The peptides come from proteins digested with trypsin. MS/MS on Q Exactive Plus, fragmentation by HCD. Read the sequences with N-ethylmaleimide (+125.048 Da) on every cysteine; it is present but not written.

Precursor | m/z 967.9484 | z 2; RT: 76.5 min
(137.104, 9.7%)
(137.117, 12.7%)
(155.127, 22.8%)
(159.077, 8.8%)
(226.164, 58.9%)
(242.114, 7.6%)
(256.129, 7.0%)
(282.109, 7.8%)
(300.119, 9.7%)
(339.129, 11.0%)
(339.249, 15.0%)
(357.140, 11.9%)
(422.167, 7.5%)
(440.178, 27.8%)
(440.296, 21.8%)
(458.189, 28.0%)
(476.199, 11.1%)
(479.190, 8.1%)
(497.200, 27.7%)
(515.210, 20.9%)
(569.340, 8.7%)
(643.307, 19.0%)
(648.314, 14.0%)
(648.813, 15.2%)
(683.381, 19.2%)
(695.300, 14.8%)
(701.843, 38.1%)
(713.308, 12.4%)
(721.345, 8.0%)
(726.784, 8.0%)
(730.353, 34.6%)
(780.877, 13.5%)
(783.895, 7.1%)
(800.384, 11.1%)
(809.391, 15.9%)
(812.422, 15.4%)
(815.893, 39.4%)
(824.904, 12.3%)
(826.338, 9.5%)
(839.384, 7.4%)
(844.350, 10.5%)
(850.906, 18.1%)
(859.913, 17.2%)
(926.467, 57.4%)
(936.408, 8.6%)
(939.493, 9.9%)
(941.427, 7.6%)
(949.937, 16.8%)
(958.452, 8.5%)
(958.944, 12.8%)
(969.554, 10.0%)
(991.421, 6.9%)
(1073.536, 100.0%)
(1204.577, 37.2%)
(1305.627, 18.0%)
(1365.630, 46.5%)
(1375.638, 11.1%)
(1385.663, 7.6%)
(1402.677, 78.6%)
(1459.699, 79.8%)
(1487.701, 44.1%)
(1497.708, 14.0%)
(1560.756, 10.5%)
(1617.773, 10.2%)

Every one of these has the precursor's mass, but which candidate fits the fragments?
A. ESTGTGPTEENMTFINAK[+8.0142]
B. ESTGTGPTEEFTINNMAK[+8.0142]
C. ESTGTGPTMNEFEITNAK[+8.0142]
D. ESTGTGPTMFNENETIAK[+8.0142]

Answer: D (ESTGTGPTMFNENETIAK[+8.0142]). Matched b and y ions stand at 14 for A, 14 for B, 16 for C and 21 for D.

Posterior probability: 99%
Assigned peaks: 137.117 = y1-18, 155.127 = y1, 159.077 = TG internal, 226.164 = y2, 256.129 = TGP internal, 300.119 = b3-18, 339.249 = y3, 357.140 = b4-18, 440.296 = y4, 458.189 = b5-18, 476.199 = b5, 515.210 = b6-18, 569.340 = y5, 683.381 = y6, 701.843 = y12^2, 713.308 = b8-18, 721.345 = y13-18^2, 730.353 = y13^2, 780.877 = y14^2, 800.384 = y15-18^2, 809.391 = y15^2, 812.422 = y7, 844.350 = b9-18, 850.906 = y16-18^2, 859.913 = y16^2, 926.467 = y8, 958.944 = prec-18^2, 991.421 = b10-18, 1073.536 = y9, 1204.577 = y10, 1305.627 = y11, 1385.663 = y12-17, 1402.677 = y12, 1459.699 = y13, 1560.756 = y14, 1617.773 = y15